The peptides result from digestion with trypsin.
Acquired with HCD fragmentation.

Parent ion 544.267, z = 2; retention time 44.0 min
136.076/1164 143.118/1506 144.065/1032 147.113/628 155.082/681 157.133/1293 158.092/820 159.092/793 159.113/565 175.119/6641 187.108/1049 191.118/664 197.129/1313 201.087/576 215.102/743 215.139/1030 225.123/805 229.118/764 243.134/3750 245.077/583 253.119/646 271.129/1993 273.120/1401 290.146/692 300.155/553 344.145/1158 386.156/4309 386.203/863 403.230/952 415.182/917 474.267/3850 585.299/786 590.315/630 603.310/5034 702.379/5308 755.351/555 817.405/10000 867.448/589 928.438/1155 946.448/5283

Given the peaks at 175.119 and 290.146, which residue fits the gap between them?
They sit 115.027 apart, and that matches aspartate (D) (residue mass 115.027).

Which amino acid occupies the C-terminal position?
Residue: arginine (R).

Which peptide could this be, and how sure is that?
[+42.0106]-VEDVEALDR
Probability correct: 99%

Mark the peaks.
158.092 = y(1)-NH3; 175.119 = y(1); 187.108 = int. DV-CO; 201.087 = int. EA; 215.102 = int. DV; 229.118 = int. VE; 243.134 = a(2); 245.077 = int. ED; 253.119 = b(2)-H2O; 271.129 = b(2); 273.120 = y(2)-NH3; 290.146 = y(2); 300.155 = int. VEA; 344.145 = int. EDV; 386.156 = b(3); 386.203 = y(3)-NH3; 403.230 = y(3); 415.182 = int. DVEA; 474.267 = y(4); 585.299 = y(5)-H2O; 603.310 = y(5); 702.379 = y(6); 817.405 = y(7); 928.438 = y(8)-H2O; 946.448 = y(8)

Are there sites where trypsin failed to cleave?
The peptide contains none.